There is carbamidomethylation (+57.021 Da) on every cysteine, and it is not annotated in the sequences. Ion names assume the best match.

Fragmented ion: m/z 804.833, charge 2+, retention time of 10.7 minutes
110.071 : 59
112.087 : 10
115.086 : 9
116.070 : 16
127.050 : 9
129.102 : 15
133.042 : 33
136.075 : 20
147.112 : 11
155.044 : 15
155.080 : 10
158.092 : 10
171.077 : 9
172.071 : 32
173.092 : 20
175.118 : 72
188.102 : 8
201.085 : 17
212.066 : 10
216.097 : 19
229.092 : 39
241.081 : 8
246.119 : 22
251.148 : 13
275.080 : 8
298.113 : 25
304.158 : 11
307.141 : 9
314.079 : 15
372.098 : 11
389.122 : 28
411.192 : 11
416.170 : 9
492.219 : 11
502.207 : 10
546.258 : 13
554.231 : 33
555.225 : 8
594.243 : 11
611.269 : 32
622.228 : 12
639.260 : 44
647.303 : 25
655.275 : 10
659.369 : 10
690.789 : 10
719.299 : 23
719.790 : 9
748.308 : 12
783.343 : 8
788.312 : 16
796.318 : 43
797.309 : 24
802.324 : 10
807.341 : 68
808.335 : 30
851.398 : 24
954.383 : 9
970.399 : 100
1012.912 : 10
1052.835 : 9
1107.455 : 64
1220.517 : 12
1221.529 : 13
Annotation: 175.118 -> y1, 304.158 -> y2, 546.258 -> y4, 647.303 -> y5, 807.341 -> y6, 970.399 -> y7, 1107.455 -> y8, 554.231 -> y8++, 690.789 -> y10++, 719.299 -> y11++, 172.071 -> b2, 229.092 -> b3, 389.122 -> b4, 502.207 -> b5, 639.260 -> b6, 802.324 -> b7, 158.092 -> y1-NH3, 155.044 -> b2-NH3, 212.066 -> b3-NH3, 372.098 -> b4-NH3, 622.228 -> b6-NH3, 611.269 -> a6, 796.318 -> precursor-NH3++, 188.102 -> internal-TN-CO, 216.097 -> internal-TN, 251.148 -> internal-LH, 275.080 -> internal-GGC, 110.071 -> H immonium, 112.087 -> R-NH3 immonium, 133.042 -> C(cam) immonium, 136.075 -> Y immonium
Best candidate: NGGCLHYCTNQER - 99%
Molecular formula: C63H97N23O23S2
Calculated monoisotopic mass: 1607.6569 Da
Intensity explained: 67%
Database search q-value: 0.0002

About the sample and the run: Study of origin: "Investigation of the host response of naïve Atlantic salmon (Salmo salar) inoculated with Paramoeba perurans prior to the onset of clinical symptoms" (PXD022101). Taxonomy: Salmo salar. Experimental condition: material: blood serum. Proteins were subjected to digestion with trypsin. Instrument: Q Exactive, HCD.